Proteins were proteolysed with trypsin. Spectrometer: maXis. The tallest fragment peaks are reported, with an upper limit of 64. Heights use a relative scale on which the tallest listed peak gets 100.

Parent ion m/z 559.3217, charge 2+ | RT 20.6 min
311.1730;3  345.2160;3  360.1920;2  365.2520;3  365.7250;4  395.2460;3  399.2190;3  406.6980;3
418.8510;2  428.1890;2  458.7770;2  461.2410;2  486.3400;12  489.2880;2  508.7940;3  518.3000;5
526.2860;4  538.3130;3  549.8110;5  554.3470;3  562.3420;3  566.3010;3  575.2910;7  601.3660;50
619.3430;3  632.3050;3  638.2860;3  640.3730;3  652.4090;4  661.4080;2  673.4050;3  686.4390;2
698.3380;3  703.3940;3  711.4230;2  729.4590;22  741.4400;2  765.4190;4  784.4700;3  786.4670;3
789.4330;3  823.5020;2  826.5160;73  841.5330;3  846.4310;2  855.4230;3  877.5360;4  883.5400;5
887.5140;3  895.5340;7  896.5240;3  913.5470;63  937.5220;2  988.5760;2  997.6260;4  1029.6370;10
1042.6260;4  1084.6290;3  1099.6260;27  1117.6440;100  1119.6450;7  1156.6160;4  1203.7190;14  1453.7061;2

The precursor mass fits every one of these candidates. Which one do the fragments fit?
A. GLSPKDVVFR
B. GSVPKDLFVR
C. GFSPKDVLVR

Answer: C (GFSPKDVLVR).

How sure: very high, 99%
Annotation: {"y4": 486.3400, "y5": 601.3660, "y6": 729.4590, "y7": 826.5160, "y8": 913.5470, "b6": 632.3050, "y8-H2O": 895.5340, "y8-NH3": 896.5240, "prec": 1117.6440}